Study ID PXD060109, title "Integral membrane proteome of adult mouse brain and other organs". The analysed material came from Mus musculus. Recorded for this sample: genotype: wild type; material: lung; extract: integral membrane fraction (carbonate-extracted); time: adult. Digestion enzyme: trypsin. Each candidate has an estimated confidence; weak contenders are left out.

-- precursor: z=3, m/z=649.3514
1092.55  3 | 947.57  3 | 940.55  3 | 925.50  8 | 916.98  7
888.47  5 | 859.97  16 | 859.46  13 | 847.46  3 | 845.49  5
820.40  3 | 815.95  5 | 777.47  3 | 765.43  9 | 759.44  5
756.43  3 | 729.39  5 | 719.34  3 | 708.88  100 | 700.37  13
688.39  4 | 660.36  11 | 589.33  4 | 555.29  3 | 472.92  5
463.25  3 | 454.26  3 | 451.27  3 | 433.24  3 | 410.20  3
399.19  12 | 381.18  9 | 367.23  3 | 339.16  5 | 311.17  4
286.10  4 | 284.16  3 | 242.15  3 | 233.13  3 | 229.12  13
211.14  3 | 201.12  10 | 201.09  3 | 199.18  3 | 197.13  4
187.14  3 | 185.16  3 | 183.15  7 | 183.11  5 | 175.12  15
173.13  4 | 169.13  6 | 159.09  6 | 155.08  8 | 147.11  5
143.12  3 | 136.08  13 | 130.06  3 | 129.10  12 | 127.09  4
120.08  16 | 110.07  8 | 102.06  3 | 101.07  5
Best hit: LDSTIPPLPFREEIYR, probability 99%
PTMs: none; Elemental formula: C90H140N22O26; Monoisotopic mass: 1945.0309 Da; Share of listed intensity explained: 59%; Protein match: Fatty-acid amide hydrolase 1 (Faah, O08914); Position in protein: 305-320; Organism: Mus musculus; Precursor neutral mass: 1945.032 Da
Interpreted peaks: 102.06 is imm E, 120.08 is imm F, 136.08 is imm Y, 175.12 is y1, 183.15 is int IP-CO, 201.12 is a2, 211.14 is int IP, 229.12 is b2, 399.19 is b4-H2O, 451.27 is y3, 555.29 is y8²⁺, 660.36 is y10²⁺, 700.37 is y11-NH3²⁺, 708.88 is y11²⁺, 756.43 is y12-H2O²⁺, 765.43 is y12²⁺, 815.95 is y13²⁺, 859.46 is y14²⁺, 859.97 is y14²⁺ isotope, 916.98 is y15²⁺, 1092.55 is y8-NH3